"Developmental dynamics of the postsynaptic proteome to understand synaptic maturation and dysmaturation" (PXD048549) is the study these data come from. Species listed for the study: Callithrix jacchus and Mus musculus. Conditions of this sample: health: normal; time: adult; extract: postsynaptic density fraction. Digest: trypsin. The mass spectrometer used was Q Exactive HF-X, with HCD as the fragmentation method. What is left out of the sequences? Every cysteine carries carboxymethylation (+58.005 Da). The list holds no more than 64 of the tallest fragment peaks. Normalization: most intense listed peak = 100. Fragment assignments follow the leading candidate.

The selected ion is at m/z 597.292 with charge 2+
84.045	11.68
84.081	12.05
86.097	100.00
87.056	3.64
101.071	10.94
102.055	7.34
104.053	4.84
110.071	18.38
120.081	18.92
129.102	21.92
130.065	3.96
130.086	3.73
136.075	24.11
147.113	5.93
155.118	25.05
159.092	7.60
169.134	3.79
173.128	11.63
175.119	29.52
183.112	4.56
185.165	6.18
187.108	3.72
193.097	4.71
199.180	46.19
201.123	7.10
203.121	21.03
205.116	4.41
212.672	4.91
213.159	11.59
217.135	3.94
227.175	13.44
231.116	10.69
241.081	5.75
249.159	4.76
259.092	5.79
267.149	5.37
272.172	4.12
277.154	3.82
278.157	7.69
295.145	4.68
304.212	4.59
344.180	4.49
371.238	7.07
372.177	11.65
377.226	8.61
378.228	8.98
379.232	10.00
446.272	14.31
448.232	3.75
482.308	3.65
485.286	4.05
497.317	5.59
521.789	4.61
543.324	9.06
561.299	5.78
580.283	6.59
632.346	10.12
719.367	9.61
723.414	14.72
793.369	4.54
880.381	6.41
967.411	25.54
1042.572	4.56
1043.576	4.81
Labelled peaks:
- 175.119: y1 +R
- 446.272: y4 +GTL
- 561.299: y5 +D
- 719.367: y7 +SA
- 880.381: y8 +C
- 967.411: y9 +S
- 227.175: b2 +LL
- 371.238: y3-H2O
- 199.180: a2
- 86.097: L/I immonium
ID: LLSCSADGTLR
Confidence: toss-up
Alternative assignments: LLSCSADGTIR (long shot)
Precursor neutral mass: 1192.569 Da